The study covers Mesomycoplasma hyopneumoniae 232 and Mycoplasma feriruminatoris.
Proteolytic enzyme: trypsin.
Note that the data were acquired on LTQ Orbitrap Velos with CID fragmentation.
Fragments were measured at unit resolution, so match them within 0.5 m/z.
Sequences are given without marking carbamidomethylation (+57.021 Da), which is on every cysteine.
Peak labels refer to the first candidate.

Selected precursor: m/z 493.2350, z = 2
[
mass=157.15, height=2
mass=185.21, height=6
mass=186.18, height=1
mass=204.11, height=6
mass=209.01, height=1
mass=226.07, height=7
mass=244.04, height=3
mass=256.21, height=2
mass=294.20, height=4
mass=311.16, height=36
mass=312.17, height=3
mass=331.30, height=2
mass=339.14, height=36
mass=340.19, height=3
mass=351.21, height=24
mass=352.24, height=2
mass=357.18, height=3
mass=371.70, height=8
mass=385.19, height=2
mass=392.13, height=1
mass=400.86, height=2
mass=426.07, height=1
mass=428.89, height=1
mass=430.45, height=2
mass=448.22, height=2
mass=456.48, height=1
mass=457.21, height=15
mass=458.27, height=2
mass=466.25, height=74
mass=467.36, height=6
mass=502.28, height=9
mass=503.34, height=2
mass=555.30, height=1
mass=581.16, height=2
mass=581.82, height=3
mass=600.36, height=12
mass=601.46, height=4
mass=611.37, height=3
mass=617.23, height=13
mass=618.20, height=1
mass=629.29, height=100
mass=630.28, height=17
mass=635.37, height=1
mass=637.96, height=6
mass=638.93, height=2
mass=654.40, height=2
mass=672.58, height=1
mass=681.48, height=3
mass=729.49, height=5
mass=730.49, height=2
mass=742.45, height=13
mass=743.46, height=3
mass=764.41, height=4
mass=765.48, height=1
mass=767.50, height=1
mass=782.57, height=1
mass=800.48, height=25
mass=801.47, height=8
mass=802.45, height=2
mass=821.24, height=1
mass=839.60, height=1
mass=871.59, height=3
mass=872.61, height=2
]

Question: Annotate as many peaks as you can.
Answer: 204.11 [y2 +GK], 351.21 [y3 +F], 466.25 [y4 +D], 629.29 [y5 +Y], 742.45 [y6 +I], 371.70 [y6²⁺], 244.04 [b2 +EN], 357.18 [b3 +I], 448.22 [y4-H2O], 611.37 [y5-H2O], 226.07 [b2-H2O], 339.14 [b3-H2O], 502.28 [b4-H2O], 617.23 [b5-H2O], 764.41 [b6-H2O], 352.24 [y3 isotope], 467.36 [y4 isotope], 503.34 [b4-H2O isotope], 630.28 [y5 isotope], 743.46 [y6 isotope], 765.48 [b6-H2O isotope]

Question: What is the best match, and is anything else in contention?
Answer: ENIYDFGK, probability 99%

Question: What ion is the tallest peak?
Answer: At m/z 629.29: y5, corresponding to the last 5 residues (YDFGK), charge 1+.

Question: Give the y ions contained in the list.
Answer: y2, y3, y4, y5 and y6.

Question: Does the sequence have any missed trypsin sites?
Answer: None.

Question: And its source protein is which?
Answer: Protein p97 cilium adhesin (P97, Q601L9, Mesomycoplasma hyopneumoniae), residues 383 to 390.